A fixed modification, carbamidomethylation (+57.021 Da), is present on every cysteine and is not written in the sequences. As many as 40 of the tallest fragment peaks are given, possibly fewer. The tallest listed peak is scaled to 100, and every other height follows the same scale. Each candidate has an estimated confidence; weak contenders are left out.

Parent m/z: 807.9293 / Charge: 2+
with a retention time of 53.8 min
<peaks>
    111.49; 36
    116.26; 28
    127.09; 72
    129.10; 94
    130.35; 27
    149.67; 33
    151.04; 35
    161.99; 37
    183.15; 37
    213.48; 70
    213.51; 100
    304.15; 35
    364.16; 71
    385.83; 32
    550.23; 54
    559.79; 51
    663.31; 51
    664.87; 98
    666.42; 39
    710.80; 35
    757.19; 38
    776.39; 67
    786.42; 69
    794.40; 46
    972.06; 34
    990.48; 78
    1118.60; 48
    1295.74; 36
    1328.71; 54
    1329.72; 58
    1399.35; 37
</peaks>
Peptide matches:
#1 DK[+42.0106]PLKDVIIADCGK isolated at M+1 90%
Modified residues: acetylation on K2 | Chemical formula: C70H120N18O23S | Monoisotopic mass: 1612.8494 Da | Share of listed intensity explained: 48% | Bonds covered: 7 of 13 | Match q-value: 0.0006 | Protein match: Peptidyl-prolyl cis-trans isomerase B (PPIB, P23284) | Position in protein: 191-204 | Observed mass: 1613.844 Da (M+1 peak)
Matched peaks: y1-H2O (129.10), y3 (364.16), y5 (550.23), y10++ (559.79), y6 (663.31), y12++ (664.87), PLKDVI internal (666.42), y7 (776.39), y9 (990.48), y10 (1118.60), y12 (1328.71), y12 isotope (1329.72)

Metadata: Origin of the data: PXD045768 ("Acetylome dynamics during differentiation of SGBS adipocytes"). The sample is from Homo sapiens. Experimental condition: strain: SGBS; material: differentiating adipocytes (cells); treatment: adipogenic differentiation; extract: acetyl-lysine immunoaffinity enriched peptides. Protease used: trypsin. Acquired on Q Exactive HF.